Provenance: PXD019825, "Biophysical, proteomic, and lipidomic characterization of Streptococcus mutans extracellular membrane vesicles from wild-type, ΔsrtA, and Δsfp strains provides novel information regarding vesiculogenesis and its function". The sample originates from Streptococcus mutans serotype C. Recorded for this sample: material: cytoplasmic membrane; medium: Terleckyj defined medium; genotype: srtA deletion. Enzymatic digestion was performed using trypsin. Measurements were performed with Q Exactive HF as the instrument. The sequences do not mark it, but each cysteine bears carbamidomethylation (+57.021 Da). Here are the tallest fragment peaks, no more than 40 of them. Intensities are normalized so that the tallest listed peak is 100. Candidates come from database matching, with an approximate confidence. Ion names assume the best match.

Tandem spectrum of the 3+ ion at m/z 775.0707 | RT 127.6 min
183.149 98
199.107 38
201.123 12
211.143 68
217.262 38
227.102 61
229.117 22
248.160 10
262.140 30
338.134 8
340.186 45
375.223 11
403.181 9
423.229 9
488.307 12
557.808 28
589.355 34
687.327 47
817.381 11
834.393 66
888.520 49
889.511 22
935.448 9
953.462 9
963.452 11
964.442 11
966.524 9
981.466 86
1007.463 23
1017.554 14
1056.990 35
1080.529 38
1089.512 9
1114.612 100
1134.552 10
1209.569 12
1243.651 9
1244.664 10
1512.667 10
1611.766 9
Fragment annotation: 262.140 (y2 +DK); 375.223 (y3 +L); 488.307 (y4 +L); 589.355 (y5 +T); 888.520 (y7 +IW); 1017.554 (y8 +E); 1114.612 (y9 +P); 557.808 (y9^2+); 1243.651 (y10 +E); 687.327 (b6); 834.393 (b7 +F); 981.466 (b8 +F); 1080.529 (b9 +V); 1209.569 (b10 +E); 340.186 (b3-17); 817.381 (b7-17); 963.452 (b8-18); 964.442 (b8-17); 199.107 (EP-28 internal); 201.123 (LD-28 internal); 227.102 (EP internal); 229.117 (LD internal); 1244.664 (y10 13C)
Interpretation: KLDTNDFFVEPEIWTLLDK (confidence 0.90)
PTMs: none
Molecular formula: C109H163N23O33
Theoretical neutral mass: 2322.1784 Da
Bonds covered: 11 of 18
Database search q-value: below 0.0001
Protein match: Sucrose phosphorylase (gtfA, P10249)
Order not fixed by the main ion series: K1-D6, I13-W14, D18-K19